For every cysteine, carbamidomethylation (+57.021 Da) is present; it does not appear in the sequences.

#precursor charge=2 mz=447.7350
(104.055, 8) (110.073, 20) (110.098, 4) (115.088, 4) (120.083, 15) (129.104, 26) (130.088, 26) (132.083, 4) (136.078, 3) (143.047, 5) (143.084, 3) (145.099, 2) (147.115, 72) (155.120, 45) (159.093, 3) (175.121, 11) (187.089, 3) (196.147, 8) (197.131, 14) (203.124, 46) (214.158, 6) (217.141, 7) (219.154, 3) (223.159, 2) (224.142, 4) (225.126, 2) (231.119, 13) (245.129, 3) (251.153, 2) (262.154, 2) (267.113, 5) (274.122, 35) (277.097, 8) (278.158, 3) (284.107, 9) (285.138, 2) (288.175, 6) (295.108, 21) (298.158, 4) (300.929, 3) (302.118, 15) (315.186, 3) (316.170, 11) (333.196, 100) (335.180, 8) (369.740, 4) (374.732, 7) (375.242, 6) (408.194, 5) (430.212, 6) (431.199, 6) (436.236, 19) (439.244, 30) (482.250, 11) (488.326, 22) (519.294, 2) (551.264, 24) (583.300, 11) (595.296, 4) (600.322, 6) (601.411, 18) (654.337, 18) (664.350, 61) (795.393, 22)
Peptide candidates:
1) VMIDNFR - 99%
PTMs: none; Molecular formula: C39H63N11O11S; Theoretical neutral mass: 893.4429 Da; Precursor error: +14.0 ppm; Share of listed intensity explained: 25%; Bond coverage: 5 of 6; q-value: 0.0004; From protein: Glucose-6-phosphate 1-dehydrogenase (zwf, A0AAW8R9P3); Organism: Carnobacterium divergens; Observed mass: 893.455 Da
Marked peaks:
* 175.121 = y1 +R
* 436.236 = y3 +NF
* 551.264 = y4 +D
* 664.350 = y5 +I
* 795.393 = y6 +M
* 231.119 = b2 +VM
* 203.124 = a2
* 104.055 = imm M
* 120.083 = imm F

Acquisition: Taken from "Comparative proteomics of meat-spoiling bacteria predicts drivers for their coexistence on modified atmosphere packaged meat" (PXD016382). Recorded for this sample: material: bacterial cells; medium: meat simulation medium; time: exponential growth phase. Digestion: trypsin. Spectra were recorded on Q Exactive HF-X using HCD fragmentation.